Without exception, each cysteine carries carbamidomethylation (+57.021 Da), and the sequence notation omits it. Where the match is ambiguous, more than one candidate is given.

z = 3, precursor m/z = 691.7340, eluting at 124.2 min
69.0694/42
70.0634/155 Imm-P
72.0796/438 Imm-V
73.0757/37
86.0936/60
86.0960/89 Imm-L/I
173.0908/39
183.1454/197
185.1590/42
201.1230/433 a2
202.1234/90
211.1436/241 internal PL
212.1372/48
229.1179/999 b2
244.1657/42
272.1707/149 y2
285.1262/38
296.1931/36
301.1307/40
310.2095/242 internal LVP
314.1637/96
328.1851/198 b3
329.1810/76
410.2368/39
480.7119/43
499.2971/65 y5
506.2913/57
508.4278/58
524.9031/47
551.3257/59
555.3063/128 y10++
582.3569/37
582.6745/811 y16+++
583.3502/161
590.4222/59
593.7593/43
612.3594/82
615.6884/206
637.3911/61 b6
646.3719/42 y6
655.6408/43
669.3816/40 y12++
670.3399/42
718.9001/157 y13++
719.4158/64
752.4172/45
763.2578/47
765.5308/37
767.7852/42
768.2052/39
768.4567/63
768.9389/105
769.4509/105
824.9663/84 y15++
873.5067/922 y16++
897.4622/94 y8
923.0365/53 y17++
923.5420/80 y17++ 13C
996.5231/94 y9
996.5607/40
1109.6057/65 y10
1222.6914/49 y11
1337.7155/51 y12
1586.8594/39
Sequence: DLVPLVVDILVNHFGAVPR, 99%
Elemental formula: C97H157N25O25 | Monoisotopic mass: 2072.1782 Da | Error: +0.9 ppm | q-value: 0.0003 | Neutral mass: 2072.180 Da | Order taken from the database: D1-L2, L5-V6, N12-H13, G15-V17, P18-R19

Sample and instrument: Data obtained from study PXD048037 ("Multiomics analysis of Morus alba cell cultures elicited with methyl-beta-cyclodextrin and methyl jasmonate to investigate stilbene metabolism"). The sample was prepared from Morus alba. Proteins were proteolysed with trypsin. Instrument used: 6550 iFunnel Q-TOF LC/MS. Fragmentation used: CID.